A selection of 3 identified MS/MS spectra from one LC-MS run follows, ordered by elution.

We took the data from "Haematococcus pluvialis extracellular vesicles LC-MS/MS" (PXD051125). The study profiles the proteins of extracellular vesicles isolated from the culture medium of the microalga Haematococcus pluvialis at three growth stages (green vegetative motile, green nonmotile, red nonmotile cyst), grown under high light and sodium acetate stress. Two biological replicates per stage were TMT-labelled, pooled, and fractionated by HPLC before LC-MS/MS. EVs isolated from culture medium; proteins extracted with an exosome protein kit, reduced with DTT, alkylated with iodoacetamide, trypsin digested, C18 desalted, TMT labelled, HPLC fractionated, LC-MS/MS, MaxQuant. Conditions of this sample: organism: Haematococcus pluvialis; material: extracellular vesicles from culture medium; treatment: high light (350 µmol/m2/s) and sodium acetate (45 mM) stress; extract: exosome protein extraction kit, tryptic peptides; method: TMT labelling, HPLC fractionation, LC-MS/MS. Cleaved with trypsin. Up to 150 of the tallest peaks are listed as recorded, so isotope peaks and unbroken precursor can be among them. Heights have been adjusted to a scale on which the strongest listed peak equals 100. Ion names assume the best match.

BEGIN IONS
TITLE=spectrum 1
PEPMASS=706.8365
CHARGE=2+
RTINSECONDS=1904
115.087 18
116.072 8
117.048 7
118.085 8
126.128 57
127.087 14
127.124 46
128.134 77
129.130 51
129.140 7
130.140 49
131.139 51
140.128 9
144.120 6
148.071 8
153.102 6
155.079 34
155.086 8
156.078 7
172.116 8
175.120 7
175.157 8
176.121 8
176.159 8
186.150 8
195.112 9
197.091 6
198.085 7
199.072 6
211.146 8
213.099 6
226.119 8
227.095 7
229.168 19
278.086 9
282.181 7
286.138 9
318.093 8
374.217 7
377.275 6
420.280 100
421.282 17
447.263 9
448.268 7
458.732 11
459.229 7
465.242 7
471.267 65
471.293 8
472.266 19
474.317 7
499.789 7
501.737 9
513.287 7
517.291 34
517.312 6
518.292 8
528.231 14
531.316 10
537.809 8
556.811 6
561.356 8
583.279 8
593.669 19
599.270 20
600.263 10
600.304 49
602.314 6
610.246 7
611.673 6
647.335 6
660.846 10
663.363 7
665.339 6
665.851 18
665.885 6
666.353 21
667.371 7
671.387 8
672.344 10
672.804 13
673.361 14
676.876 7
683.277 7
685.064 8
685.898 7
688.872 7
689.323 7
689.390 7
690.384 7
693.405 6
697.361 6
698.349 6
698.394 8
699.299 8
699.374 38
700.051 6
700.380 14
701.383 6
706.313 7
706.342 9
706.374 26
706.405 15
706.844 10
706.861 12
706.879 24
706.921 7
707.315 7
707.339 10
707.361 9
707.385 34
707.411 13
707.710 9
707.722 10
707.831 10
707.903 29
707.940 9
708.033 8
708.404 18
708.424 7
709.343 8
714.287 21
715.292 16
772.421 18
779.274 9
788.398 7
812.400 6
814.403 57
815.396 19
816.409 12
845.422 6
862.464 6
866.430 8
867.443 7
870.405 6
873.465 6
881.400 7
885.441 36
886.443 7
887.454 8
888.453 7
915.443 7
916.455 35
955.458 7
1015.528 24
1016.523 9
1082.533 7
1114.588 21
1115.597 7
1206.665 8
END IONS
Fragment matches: 128.134: reporter ion; 471.267: y5; 814.403: y8; 126.128: reporter ion; 129.130: reporter ion; 131.139: reporter ion; 130.140: reporter ion; 600.304: y6; 127.124: reporter ion; 699.374: y7; 885.441: y9; 714.287: b4; 599.270: b3; 472.266: y5 13C; 715.292: b4 13C; 528.231: b2; 700.380: y7 13C; 286.138: ADV internal; 226.119: PGA internal; 583.279: y6-NH3; 887.454: y9 13C2; 374.217: y4; 886.443: y9 13C; 129.140: reporter ion; 888.453: y9 13C3; 175.120: y1; 701.383: y7 13C2
Best candidate: [+229.1629]-FC[+47.9847]ADVEPGAAR, probability 90%
Mods: a TMT 6/10/11-plex tag on the N-terminus and trioxidation on C2; Cleavages seen: 7 of 10; From protein: Golgi apparatus protein 1 (HaLaN_05313, A0A699YL69); Position in protein: 131-141; Observed mass: 1411.658 Da

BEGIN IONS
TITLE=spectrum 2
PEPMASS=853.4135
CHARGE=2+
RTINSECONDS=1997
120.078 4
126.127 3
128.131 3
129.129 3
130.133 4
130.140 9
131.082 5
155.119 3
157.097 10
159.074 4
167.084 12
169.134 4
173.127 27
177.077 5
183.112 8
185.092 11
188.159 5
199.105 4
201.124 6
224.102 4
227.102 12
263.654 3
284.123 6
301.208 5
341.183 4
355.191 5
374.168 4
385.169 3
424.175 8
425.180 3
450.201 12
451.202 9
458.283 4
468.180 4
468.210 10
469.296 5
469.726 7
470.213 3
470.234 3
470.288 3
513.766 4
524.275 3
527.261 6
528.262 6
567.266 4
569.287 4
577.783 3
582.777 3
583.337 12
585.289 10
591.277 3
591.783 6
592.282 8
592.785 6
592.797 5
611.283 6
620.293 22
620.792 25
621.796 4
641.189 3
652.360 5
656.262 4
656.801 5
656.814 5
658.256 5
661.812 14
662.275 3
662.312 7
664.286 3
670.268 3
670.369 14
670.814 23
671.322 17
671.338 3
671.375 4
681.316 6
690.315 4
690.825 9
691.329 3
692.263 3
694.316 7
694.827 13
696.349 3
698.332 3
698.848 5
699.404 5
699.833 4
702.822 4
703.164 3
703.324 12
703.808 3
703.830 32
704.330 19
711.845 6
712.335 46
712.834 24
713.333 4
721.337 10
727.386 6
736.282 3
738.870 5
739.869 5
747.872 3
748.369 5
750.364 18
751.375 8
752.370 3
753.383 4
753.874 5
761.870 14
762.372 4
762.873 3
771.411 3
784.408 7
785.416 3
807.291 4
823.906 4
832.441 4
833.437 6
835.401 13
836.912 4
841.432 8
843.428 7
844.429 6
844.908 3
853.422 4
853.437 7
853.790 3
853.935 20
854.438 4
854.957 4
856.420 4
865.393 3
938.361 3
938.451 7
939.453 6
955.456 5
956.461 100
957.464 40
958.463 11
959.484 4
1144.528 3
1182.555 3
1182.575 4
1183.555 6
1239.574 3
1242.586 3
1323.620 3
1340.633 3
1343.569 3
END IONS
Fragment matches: 956.461: b10; 957.464: b10 13C; 750.364: y7; 670.369: b6; 583.337: b5; 958.463: b10 13C2; 585.289: PEGTTV internal; 130.140: reporter ion; 841.432: b9; 938.451: b10-H2O; 784.408: b8; 727.386: b7; 939.453: b10-H2O 13C; 284.123: PEG internal; 469.296: b3; 301.208: b1; 652.360: b6-H2O; 120.078: F immonium; 130.133: reporter ion; 1182.555: b12; 385.169: PEGT internal; 126.127: reporter ion; 1340.633: b14; 524.275: y5; 785.416: b8 13C; 128.131: reporter ion; 865.393: y8; 1239.574: b13; 129.129: reporter ion; 844.908: precursor-NH3^2
Best candidate: [+229.1629]-APAGGSGGGDPEGTTVF, probability 99%
Mods: a TMT 6/10/11-plex tag on the N-terminus; Cleavages seen: 11 of 16; Observed mass: 1704.812 Da

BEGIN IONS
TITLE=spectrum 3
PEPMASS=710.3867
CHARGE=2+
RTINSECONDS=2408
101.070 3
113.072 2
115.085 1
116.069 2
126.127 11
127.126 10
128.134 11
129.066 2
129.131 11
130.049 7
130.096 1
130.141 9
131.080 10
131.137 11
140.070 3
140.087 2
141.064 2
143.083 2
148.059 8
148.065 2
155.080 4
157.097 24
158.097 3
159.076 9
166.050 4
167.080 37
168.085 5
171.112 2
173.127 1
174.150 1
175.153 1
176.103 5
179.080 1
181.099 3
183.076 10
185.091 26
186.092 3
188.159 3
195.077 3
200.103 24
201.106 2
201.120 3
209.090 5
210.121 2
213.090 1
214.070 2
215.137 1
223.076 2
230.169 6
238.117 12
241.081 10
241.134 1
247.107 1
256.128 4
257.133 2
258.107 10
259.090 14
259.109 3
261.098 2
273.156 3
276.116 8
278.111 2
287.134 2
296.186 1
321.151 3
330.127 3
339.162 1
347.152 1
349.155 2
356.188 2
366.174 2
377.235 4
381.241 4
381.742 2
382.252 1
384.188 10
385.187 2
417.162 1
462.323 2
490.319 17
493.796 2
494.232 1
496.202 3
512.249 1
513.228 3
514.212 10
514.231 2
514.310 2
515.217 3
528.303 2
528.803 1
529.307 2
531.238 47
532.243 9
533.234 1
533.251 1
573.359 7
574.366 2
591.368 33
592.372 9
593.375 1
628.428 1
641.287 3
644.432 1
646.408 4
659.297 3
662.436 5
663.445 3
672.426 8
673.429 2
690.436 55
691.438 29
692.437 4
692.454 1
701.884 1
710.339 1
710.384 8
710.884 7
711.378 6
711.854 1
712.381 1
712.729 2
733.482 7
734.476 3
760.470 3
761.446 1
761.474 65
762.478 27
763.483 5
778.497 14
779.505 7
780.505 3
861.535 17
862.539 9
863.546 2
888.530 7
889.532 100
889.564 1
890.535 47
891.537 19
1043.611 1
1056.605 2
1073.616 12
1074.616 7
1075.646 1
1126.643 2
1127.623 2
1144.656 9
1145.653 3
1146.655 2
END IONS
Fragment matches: 889.532: b6; 761.474: b5; 690.436: b4; 531.238: y5; 890.535: b6 13C; 167.080: PS-H2O internal; 591.368: b3; 691.438: b4 13C; 762.478: b5 13C; 185.091: PS internal; 200.103: AQ internal; 157.097: PS-CO internal; 891.537: b6 13C2; 861.535: a6; 490.319: b2; 259.090: y2-NH3; 238.117: PSA-H2O internal; 1073.616: b8; 128.134: reporter ion; 131.137: reporter ion; 126.127: reporter ion; 129.131: reporter ion; 514.212: y5-NH3; 384.188: AQPS internal; 131.080: SA-CO internal; 127.126: reporter ion; 258.107: y2-H2O; 532.243: y5 13C; 592.372: b3 13C; 159.076: SA internal; 1144.656: b9; 130.141: reporter ion; 862.539: a6 13C; 148.059: y1; 276.116: y2; 672.426: b4-H2O; 710.384: precursor^2; 573.359: b3-H2O; 733.482: a5; 710.884: precursor^2 13C; 130.049: y1-H2O; 1074.616: b8 13C; 230.169: cleaved tag; 662.436: a4; 763.483: b5 13C2; 168.085: PS-H2O internal 13C; 692.437: b4 13C2; 256.128: PSA internal; 377.235: b1; 659.297: y6; 1145.653: b9 13C; 259.109: y2-H2O 13C; 513.228: y5-H2O; 641.287: y6-H2O; 515.217: y5-NH3 13C; 101.070: Q immonium; 663.445: a4 13C; 330.127: y3-NH3; 186.092: PS internal 13C; 385.187: AQPS internal 13C; 141.064: SA-H2O internal; 1127.623: b9-NH3; 863.546: a6 13C2; 574.366: b3-H2O 13C; 171.112: VA internal; 287.134: SAQ internal; 462.323: a2; 1146.655: b9 13C2; 673.429: b4-H2O 13C; 201.106: AQ internal 13C; 1126.643: b9-H2O; 514.231: y5-H2O 13C; 257.133: PSA internal 13C; 593.375: b3 13C2; 533.251: y5 13C2; 347.152: y3; 417.162: y4-NH3; 215.137: IT internal
Best candidate: [+229.1629]-FITVAQPSAQE, probability 99%
Mods: a TMT 6/10/11-plex tag on the N-terminus; Cleavages seen: 9 of 10; From protein: Eukaryotic translation initiation factor 3 subunit L (HaLaN_04407, A0A699YGM6); Position in protein: 269-279; Observed mass: 1418.759 Da